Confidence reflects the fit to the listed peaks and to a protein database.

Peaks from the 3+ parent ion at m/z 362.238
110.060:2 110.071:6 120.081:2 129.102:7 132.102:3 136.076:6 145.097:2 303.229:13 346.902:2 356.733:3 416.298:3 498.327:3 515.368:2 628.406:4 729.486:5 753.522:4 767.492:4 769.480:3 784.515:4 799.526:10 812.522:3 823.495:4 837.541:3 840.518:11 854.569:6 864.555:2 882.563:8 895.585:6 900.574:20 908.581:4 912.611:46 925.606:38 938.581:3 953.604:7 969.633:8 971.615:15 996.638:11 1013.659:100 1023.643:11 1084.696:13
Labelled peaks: y1 +L (132.102), y6 (784.515), y7 +K (912.611), y8 +T (1013.659), b6 2+ (356.733), b7 +Q (840.518), b8 +L (953.604), y6-NH3 (767.492), y7-NH3 (895.585), y8-NH3 (996.638), y8-H2O 2+ (498.327), b7-NH3 (823.495), a2 (145.097), a7 (812.522), a8 (925.606), precursor (1084.696)
Interpretation: ATKRVRQLL - very strong, 99%
Modifications: none; Molecular formula: C47H89N17O12; Intensity explained: 64%; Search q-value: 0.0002; Protein match: Golgi phosphoprotein 3 (GOLPH3, Q9H4A6); Position in protein: 264-272; Taxon: Homo sapiens

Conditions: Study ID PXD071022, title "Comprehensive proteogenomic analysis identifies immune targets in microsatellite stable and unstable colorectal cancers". Source organism: Homo sapiens. Experimental condition: material: primary tumor tissue (colon); clinical group: colorectal adenocarcinoma; extract: HLA class I peptides (W6/32 immunoprecipitation). Measurement was carried out with no protease digestion. The mass spectrometer used for acquisition was Orbitrap Ascend.